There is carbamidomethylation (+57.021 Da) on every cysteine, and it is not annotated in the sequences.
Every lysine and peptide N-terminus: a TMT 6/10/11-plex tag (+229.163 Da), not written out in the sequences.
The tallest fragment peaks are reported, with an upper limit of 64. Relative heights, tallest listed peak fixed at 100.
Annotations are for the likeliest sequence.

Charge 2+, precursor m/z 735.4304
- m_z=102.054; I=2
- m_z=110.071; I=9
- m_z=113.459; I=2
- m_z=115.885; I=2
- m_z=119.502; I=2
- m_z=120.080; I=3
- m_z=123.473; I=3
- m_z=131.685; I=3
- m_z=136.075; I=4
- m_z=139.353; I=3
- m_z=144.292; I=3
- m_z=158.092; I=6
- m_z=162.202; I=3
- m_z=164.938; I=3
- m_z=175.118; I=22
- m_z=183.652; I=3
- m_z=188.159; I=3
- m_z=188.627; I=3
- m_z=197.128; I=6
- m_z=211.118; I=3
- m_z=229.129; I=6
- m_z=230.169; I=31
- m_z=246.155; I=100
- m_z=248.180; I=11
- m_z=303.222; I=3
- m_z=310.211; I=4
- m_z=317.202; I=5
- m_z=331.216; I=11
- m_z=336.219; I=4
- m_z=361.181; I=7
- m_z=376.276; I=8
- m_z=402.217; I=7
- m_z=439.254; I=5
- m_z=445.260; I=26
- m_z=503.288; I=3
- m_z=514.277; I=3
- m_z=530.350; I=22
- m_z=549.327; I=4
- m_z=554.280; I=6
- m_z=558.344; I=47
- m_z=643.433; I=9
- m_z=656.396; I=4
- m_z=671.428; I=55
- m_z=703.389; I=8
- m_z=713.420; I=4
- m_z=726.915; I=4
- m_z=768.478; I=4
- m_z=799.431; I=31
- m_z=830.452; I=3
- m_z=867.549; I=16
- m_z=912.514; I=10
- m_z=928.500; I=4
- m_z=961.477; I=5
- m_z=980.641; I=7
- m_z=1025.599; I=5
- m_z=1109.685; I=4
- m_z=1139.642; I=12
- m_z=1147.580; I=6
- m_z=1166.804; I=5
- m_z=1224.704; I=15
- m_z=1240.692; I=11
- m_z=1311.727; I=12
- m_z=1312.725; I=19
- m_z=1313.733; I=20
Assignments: 175.118 [y1 +R] | 246.155 [y2 +A] | 361.181 [y3 +D] | 799.431 [y7] | 912.514 [y8 +I] | 1025.599 [y9 +I] | 1139.642 [y10 +N] | 331.216 [b1 +T] | 445.260 [b2 +N] | 558.344 [b3 +I] | 671.428 [b4 +I] | 768.478 [b5 +P] | 867.549 [b6 +V] | 980.641 [b7 +I] | 1109.685 [b8 +E] | 1224.704 [b9 +D] | 158.092 [y1-NH3] | 229.129 [y2-NH3] | 303.222 [a1] | 530.350 [a3] | 643.433 [a4] | 726.915 [prec-NH3^2] | 197.128 [int. PV] | 310.211 [int. IPV] | 439.254 [int. PVIE] | 554.280 [int. PVIED] | 102.054 [immonium E] | 230.169 [whole tag]
Ranking:
1. TNIIPVIEDAR - 99%
Monoisotopic mass: 1468.8452 Da; Share of listed intensity explained: 71%; Protein match: Fibrillarin (FBLL1, A0ABI8AII1); Residues: 189-199; Residues whose order the peaks leave open: none

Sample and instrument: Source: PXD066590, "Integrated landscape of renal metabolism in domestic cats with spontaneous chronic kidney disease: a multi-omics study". The specimen is from Felis catus. Experimental condition: material: kidney cortex. Cleaved with trypsin. Run on Orbitrap Fusion Lumos.